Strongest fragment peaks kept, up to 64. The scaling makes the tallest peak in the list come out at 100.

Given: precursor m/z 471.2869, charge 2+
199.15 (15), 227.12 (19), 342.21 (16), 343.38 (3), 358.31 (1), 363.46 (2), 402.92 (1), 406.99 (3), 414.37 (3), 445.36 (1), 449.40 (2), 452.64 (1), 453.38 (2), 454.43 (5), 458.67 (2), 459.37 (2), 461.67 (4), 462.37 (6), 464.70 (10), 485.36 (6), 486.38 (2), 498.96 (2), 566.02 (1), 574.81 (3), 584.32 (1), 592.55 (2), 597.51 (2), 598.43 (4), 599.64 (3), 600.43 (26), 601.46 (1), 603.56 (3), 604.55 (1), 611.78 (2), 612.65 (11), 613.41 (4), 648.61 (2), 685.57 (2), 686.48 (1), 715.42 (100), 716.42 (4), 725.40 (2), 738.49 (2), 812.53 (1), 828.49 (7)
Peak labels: y6 at 600.43, y7 at 715.42, y8 at 828.49, b2 at 227.12, b3 at 342.21, b7 at 738.49, y5-H2O at 485.36, a2 at 199.15, p-H2O++ at 462.37, y6 isotope at 601.46, y7 isotope at 716.42
Sequence: ILDPSIVGK
Estimated probability: 99%
Error: -0.1 ppm; Cleavages seen: 4 of 8; Protein's organism: Clostridioides difficile; Residues the ladder does not order: P4-V7, G8-K9

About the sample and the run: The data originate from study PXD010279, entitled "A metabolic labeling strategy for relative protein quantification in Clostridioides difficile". Species sampled: Clostridioides difficile 630. Conditions of this sample: strain: 630Δerm; material: cells; extract: cytosolic protein fraction; medium: brain heart infusion (BHI) complex medium; time: late exponential phase; internal standard: 15N-labelled cells grown on 15N-CDCM. Cleavage enzyme: trypsin. Mass spectrometer: LTQ Orbitrap Velos. Fragmentation method: CID. MS2 resolution: low (0.5 m/z tolerance).